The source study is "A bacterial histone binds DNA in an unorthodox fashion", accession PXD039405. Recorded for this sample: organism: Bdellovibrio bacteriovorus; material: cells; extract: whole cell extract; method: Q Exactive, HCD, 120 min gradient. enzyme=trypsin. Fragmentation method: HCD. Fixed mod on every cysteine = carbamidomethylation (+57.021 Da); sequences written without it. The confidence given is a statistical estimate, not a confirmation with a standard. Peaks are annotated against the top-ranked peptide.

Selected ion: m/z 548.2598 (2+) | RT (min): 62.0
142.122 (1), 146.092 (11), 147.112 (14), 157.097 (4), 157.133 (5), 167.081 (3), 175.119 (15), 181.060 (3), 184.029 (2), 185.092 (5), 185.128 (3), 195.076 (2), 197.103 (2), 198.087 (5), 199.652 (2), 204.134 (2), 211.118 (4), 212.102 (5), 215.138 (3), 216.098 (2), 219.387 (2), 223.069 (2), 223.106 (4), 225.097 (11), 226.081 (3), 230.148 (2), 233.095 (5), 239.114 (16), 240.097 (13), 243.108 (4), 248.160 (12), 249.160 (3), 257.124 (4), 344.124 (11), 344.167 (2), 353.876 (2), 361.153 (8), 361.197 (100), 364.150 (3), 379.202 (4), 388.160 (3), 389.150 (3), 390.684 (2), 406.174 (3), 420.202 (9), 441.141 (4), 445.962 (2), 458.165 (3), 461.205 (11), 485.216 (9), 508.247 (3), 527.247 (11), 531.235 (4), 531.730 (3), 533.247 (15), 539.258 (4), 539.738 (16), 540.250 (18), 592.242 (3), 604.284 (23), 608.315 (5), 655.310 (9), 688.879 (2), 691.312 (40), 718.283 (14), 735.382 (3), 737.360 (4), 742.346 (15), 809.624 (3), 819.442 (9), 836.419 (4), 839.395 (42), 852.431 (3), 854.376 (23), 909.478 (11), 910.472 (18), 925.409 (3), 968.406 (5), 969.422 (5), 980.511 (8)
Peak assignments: 147.112 = y1, 230.148 = y2-H2O, 239.114 = b2-H2O, 240.097 = b2-NH3, 248.160 = y2, 257.124 = b2, 364.150 = int(SFE), 379.202 = y3, 420.202 = y7 2+, 461.205 = int(PSFE), 508.247 = y4, 539.258 = p-H2O 2+, 592.242 = int(PSFEM), 655.310 = y5, 742.346 = y6, 839.395 = y7
Peptide: QQPSFEMTK
Confidence in the match: almost certain, 99%
Chemical formula: C47H74N12O16S
Theoretical neutral mass: 1094.5066 Da
Error: -1.5 ppm
Intensity explained: 24%
Backbone bonds with an ion: 7 of 8
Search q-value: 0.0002
From protein: YIP1 family protein (B9G79_11085, A0A1Z3N9D3)
Protein positions: 12-20
Neutral mass: 1094.505 Da
Residues whose order the peaks leave open: none
Probable second peptide in the scan: QNYSAGDWR/2 at m/z 548.74, with 175.119 = y1, 243.108 = b2, 361.197 = y2, 406.174 = b3, 533.247 = y4, 604.284 = y5, 691.312 = y6, 854.376 = y7